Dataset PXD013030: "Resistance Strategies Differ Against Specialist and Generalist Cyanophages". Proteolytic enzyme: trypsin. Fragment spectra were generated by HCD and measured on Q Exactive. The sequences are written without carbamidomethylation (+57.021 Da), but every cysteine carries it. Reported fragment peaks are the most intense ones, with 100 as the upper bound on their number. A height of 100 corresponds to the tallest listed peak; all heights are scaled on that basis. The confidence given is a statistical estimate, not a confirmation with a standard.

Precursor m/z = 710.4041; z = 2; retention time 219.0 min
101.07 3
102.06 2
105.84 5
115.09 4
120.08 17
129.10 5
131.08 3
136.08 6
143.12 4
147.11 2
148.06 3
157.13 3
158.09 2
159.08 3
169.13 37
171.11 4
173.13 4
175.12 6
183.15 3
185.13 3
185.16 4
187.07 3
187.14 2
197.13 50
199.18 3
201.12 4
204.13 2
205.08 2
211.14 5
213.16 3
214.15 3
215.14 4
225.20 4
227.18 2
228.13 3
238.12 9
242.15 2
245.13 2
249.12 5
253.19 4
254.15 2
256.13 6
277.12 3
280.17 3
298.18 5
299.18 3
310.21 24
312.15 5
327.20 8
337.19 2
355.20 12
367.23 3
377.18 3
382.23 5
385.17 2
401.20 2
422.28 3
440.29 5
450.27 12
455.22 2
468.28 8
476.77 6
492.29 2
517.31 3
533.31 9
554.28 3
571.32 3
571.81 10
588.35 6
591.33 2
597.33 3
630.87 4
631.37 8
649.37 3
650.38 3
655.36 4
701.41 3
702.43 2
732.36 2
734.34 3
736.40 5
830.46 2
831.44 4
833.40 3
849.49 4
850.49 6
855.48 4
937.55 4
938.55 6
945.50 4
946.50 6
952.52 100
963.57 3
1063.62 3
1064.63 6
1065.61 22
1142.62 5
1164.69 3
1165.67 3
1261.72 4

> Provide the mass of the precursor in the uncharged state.
Subtract 1.00728 from the m/z and multiply the result by 2: 1418.794 Da.

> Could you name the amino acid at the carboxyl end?
Arginine [R].

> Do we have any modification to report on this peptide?
None.

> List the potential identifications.
GTPVLPSIYGLFR - confident, 99%

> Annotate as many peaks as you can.
F immonium (120.08), a2 (131.08), Y immonium (136.08), int GL-CO (143.12), y1-NH3 (158.09), b2 (159.08), int PV-CO (169.13), int GL (171.11), int SI-CO (173.13), y1 (175.12), int LP-CO (183.15), int VL-CO (185.16), int PV (197.13), int SI (201.12), int LP (211.14), int VL (213.16), a3 (228.13), b3-H2O (238.12), b3 (256.13), int TPV-H2O (280.17), int TPV (298.18), int PVL (310.21), a4 (327.20), b4-H2O (337.19), b4 (355.20), a5 (440.29), b5-H2O (450.27), b5 (468.28), y8²⁺ (476.77), y4 (492.29), y9²⁺ (533.31), y11²⁺ (631.37), y5 (655.36), y7 (855.48), y8 (952.52), y9 (1065.61), y10 (1164.69), y11 (1261.72)

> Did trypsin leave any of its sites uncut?
No, none.

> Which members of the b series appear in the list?
b2, b3, b4 and b5.

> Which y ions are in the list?
y1, y4, y5, y7, y8, y9, y10 and y11.

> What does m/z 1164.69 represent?
mz=1164.69; ion=y10; description=the last 10 residues (VLPSIYGLFR), charge 1+